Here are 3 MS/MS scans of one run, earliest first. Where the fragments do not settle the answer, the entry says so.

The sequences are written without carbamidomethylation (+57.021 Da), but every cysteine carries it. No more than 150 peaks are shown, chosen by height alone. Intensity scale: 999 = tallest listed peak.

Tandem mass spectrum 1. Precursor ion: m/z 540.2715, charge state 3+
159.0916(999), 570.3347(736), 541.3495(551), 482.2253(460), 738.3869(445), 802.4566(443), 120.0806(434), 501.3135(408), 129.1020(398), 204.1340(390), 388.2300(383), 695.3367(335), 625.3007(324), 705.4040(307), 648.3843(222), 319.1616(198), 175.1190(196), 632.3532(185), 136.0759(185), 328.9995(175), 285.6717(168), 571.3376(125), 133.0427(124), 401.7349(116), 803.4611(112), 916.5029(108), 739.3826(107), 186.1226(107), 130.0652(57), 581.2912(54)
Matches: {"NQRPELWNVYN[+0.9840]GK": "high"}
Peak annotations: 129.10 [y1-H2O], 136.08 [imm. Y], 159.09 [imm. W], 186.12 [y2-H2O], 204.13 [y2], 319.16 [y3], 482.23 [y4], 581.29 [y5], 625.30 [b5], 695.34 [y6], 738.39 [b6]

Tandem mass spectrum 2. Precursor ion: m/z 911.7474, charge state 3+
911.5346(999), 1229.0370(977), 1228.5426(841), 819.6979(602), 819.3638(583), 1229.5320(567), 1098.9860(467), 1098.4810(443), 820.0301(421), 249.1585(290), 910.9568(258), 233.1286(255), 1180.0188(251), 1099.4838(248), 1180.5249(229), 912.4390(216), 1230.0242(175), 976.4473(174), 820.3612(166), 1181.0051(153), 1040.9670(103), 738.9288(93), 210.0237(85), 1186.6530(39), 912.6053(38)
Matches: {"IYPYDENTLEQLGEQCSMTERR selected as M+1": "low"}
Peak annotations: 249.16 [a2], 819.36 [y20^3], 819.70 [y20^3 isotope], 820.03 [y20^3 2nd isotope], 820.36 [y20^3 3rd isotope], 976.45 [y16^2], 1040.97 [y17^2], 1098.48 [y18^2], 1098.99 [y18^2 isotope], 1099.48 [y18^2 2nd isotope], 1180.02 [y19^2], 1180.52 [y19^2 isotope], 1228.54 [y20^2], 1229.04 [y20^2 isotope], 1229.53 [y20^2 2nd isotope], 1230.02 [y20^2 3rd isotope]

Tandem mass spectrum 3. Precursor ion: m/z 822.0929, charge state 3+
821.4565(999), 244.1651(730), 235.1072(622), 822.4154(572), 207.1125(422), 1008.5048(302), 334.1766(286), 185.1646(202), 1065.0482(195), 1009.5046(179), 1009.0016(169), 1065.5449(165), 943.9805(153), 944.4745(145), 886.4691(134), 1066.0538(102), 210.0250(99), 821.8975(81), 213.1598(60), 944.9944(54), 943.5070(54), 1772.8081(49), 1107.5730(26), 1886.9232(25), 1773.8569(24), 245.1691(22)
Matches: {"AYVLEN[+0.9840]GRVVMQGTGEALLTDPK selected as M+2": "fairly high"}
Peak annotations: 185.16 [VL-CO internal], 207.11 [a2], 213.16 [VL internal], 235.11 [b2], 244.17 [y2], 245.17 [y2 isotope], 334.18 [b3], 886.47 [y17^2], 943.51 [y9], 943.98 [y18^2], 944.47 [y18^2 isotope], 1008.50 [y19^2], 1009.00 [y19^2 isotope], 1009.50 [y19^2 2nd isotope], 1065.05 [y20^2], 1065.54 [y20^2 isotope], 1066.05 [y20^2 2nd isotope]

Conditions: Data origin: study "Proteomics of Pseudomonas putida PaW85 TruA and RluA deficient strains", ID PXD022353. The sample is from Pseudomonas putida KT2440. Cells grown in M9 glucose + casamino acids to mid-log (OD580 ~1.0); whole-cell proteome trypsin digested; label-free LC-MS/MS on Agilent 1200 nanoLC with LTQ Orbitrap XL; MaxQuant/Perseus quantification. Recorded for this sample: strain: PaW85 (KT2440 isogenic); material: whole cells; genotype: rluA deletion; medium: M9 glucose + casamino acids; time: mid-log phase. The digesting enzyme was trypsin. MS used: LTQ Orbitrap XL.